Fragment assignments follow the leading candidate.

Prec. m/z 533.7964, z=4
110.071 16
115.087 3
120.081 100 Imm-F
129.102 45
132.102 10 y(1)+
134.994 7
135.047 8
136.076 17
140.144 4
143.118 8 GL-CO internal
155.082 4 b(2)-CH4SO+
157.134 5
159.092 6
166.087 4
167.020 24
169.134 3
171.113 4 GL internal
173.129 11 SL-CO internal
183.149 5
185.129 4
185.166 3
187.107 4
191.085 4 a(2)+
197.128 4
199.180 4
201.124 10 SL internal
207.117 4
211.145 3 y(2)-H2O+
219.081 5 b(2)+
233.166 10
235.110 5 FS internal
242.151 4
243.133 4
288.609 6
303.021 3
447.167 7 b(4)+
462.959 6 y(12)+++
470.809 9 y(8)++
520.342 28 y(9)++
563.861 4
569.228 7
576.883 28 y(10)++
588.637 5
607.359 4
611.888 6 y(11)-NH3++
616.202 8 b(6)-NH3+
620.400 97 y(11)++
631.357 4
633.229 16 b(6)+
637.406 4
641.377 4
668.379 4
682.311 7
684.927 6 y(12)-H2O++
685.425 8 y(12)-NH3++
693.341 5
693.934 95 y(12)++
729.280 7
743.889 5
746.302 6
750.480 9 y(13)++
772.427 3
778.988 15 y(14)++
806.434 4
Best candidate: M(+15.99)ANNEGLFSLVARKLSRPL 99%
Theoretical neutral mass: 2131.1572 Da
Cleavages seen: 10 of 18
Protein match: Nicotinamide N-methyltransferase (NNMT, P40261)
Residues: 246-264

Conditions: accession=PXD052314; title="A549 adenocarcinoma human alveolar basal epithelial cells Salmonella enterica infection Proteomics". Species in the dataset: Escherichia coli and Homo sapiens. Recorded for this sample: strain: A549; material: cells. Sample preparation did not include digestion with a protease. For these measurements the instrument was Orbitrap Exploris 480 and fragmentation was done by HCD.